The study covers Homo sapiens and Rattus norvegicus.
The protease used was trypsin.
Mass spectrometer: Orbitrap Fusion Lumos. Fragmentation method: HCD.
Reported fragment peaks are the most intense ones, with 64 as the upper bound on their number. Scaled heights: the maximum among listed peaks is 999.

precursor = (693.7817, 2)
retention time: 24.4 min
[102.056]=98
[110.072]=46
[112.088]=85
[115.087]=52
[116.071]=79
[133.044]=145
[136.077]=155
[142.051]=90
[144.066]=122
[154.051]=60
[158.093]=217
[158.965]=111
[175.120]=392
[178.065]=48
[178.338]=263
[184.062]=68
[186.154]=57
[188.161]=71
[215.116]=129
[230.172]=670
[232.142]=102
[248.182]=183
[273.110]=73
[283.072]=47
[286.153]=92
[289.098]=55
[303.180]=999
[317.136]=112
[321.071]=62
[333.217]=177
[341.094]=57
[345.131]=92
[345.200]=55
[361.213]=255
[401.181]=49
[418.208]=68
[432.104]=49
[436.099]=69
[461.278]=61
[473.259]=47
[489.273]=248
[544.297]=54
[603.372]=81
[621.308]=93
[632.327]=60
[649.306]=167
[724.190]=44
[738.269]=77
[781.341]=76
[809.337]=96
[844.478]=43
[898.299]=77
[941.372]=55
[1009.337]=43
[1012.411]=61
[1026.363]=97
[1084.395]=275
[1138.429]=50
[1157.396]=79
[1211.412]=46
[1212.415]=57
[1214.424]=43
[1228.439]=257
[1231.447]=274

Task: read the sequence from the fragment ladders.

The precursor, m/z 693.7817 with charge state 2+, has neutral mass 1385.549 Da.

y ions read from the C-terminal end; the starting point is water plus a proton (19.018):
y1 175.120: +156.102 = R
y2 232.142: +57.022 = G
y3 303.180: +71.038 = A
y4 418.208: +115.028 = D
y6 738.269: +320.061 = a mass that would fit C(+57.02) + C(+57.02)
y7 898.299: +160.030 = C(+57.02)
y8 1026.363: +128.064 = Q
From the last y ion up to MH+: 360.19 = M with the terminal +229.16

Here is the b series, read from the N-terminus and starting from a proton (1.007):
b1 361.213: +360.206 = M with the terminal +229.16
b2 489.273: +128.060 = Q
b3 649.306: +160.033 = C(+57.02)
b4 809.337: +160.031 = C(+57.02)
b6 1084.395: +275.058 = a gap consistent with C(+57.02) + D
Last b -> MH+ - H2O (whole peptide): 284.15 = a gap consistent with Q + R

From b 809.337, y 418.208 and the neutral mass: 160.02 = C(+57.02)

The spectrum is assigned to [TMT6plex]-MQC[Carbamidomethyl]C[Carbamidomethyl]C[Carbamidomethyl]DAGR, calculated mass 1385.551 Da.

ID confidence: 99%
Peak assignments: 175.120 [y1] | 232.142 [y2] | 303.180 [y3] | 418.208 [y4] | 738.269 [y6] | 898.299 [y7] | 1026.363 [y8] | 361.213 [b1] | 489.273 [b2] | 649.306 [b3] | 809.337 [b4] | 1084.395 [b6] | 158.093 [y1-NH3] | 215.116 [y2-NH3] | 286.153 [y3-NH3] | 401.181 [y4-NH3] | 1009.337 [y8-NH3] | 333.217 [a1] | 461.278 [a2] | 621.308 [a3] | 781.341 [a4] | 289.098 [internal QC[Carbamidomethyl]] | 321.071 [internal C[Carbamidomethyl]C[Carbamidomethyl]] | 436.099 [internal C[Carbamidomethyl]C[Carbamidomethyl]D] | 112.088 [immonium R-NH3] | 133.044 [immonium C(cam)] | 230.172 [intact tag]